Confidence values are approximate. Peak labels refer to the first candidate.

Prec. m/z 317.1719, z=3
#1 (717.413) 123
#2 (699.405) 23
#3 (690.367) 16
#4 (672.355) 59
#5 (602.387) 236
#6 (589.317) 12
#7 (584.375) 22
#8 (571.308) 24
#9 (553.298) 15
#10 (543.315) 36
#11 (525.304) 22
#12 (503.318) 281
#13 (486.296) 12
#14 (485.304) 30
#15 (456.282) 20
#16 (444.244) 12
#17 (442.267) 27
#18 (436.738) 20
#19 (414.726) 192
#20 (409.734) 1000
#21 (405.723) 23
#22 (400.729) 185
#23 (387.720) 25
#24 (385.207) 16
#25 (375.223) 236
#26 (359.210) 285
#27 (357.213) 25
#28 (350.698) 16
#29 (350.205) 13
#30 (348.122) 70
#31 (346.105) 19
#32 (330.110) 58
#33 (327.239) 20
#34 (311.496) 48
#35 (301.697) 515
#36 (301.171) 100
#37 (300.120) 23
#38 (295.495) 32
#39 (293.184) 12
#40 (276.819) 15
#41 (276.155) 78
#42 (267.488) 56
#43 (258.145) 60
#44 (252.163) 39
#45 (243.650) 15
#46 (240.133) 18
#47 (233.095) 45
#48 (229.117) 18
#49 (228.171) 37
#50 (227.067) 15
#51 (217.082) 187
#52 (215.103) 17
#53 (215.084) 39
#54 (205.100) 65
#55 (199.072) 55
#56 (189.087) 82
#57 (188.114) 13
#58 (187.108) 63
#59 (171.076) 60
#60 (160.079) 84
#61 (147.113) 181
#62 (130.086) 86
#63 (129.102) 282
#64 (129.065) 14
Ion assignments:
ion	m/z
y1-H2O	129.102
y1-NH3	130.086
y1	147.113
DV-CO internal	187.108
y3++	188.114
TD-CO internal	189.087
TD-H2O internal	199.072
a2	205.100
b2-H2O	215.084
DV internal	215.103
TD internal	217.082
VK internal	228.171
VE internal	229.117
b2	233.095
y4-NH3++	243.650
y4++	252.163
y2-H2O	258.145
y2	276.155
y5-NH3++	293.184
y5++	301.697
precursor-NH3+++	311.496
VKV internal	327.239
b3-H2O	330.110
b3	348.122
y6-H2O++	350.205
y6-NH3++	350.698
y3-H2O	357.213
y6++	359.210
y3	375.223
y7-H2O++	400.729
y7++	409.734
DVKV internal	442.267
TDVK internal	444.244
VKVE internal	456.282
y4-H2O	485.304
y4-NH3	486.296
y4	503.318
y5-H2O	584.375
y5	602.387
y6-H2O	699.405
y6	717.413
Match: MTDVKVEK (prob. 99%)
Chemical formula: C40H72N10O14S; Error: -1.2 ppm; Cleavages seen: 7 of 7; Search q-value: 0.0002; Protein match: Pre-mRNA-splicing factor ATP-dependent RNA helicase-like protein cdc28 (cdc28, Q10752); Position in protein: 402-409; Organism: Schizosaccharomyces pombe; Residues the ladder does not order: none

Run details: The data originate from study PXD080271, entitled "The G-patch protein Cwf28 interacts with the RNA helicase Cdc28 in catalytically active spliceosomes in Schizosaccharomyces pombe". Species of origin: Schizosaccharomyces pombe. The study asks which proteins associate with the essential fission yeast G-patch protein Cwf28, to place it within the spliceosome. Native Cwf28-containing complexes were isolated by tandem affinity purification from a TAP-tagged strain and identified by LC-MS/MS. Two biological replicates were each measured in technical duplicate, with no control pulldown. Sample details: strain: h- cwf28-TAP::KanMX4; genotype: Cwf28 C-terminally TAP-tagged; material: tandem affinity purification eluate from cells; treatment: bait: Cwf28-TAP; medium: YE + 5S, 32 °C; extract: tandem affinity purification, tryptic digest. Protein digestion was performed with trypsin. The measurements used LTQ Orbitrap Elite as the mass spectrometer and HCD for fragmentation.